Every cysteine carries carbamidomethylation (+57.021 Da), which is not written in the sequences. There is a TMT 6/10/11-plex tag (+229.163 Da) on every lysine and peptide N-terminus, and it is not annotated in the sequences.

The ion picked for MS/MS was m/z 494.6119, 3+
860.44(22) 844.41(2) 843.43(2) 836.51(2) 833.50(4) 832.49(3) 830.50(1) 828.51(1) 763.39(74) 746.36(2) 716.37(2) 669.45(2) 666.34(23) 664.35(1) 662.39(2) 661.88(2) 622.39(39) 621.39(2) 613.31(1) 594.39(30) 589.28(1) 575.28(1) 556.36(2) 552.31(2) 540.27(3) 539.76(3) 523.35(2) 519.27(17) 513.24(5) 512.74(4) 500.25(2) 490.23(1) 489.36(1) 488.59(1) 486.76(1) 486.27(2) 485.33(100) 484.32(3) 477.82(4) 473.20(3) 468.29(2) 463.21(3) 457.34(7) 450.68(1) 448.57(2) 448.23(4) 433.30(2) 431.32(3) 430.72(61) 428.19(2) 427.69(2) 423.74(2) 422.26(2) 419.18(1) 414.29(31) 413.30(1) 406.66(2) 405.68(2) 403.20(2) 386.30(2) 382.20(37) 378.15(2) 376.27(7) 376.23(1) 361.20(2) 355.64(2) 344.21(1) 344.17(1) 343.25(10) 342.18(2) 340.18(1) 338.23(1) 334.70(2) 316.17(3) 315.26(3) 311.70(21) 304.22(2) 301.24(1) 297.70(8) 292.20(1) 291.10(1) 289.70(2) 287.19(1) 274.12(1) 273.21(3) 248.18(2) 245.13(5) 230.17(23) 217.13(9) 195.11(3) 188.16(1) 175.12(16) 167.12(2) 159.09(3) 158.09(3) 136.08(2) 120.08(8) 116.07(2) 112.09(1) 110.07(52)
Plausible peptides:
- LAAHPPFASWR (confidence 99%)
Monoisotopic mass: 1480.8142 Da
Precursor mass error: -0.2 ppm
Bond coverage: 10 of 10
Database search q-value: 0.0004
Protein: Beta-galactosidase (lacZ, P00722)
Location: 28-38
Organism: Escherichia coli
Order taken from the database: none
Ion assignments: imm(H) (110.07); imm(R-17) (112.09); imm(F) (120.08); y1-17 (158.09); imm(W) (159.09); int PP-28 (167.12); y1 (175.12); int PP (195.11); int PF-28 (217.13); whole tag (230.17); int PF (245.13); int SW (274.12); b4^2 (311.70); a1 (315.26); int PFA (316.17); int PPF (342.18); b1 (343.25); y2-17 (344.17); y2 (361.20); y6^2 (382.20); a2 (386.30); int PFAS (403.20); b2 (414.29); y7^2 (430.72); y3 (448.23); a3 (457.34); b3 (485.33); int PPFAS (500.25); y4 (519.27); b9-18^2 (552.31); int PFASW (589.28); a4 (594.39); b4 (622.39); y5 (666.34); y6-17 (746.36); y6 (763.39); y7 (860.44)

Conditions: The sample was obtained from Mus musculus. The study compares brain proteomes of wobbler mice, a model of amyotrophic lateral sclerosis (ALS), with wild-type littermates. Samples were TMT-labelled, pooled and fractionated at high pH; each run is one fraction of the pooled mixture. Experimental condition: material: brain; tmt mix: wobbler and wild type; fraction: 5. The protease used was trypsin. Spectra from Q Exactive.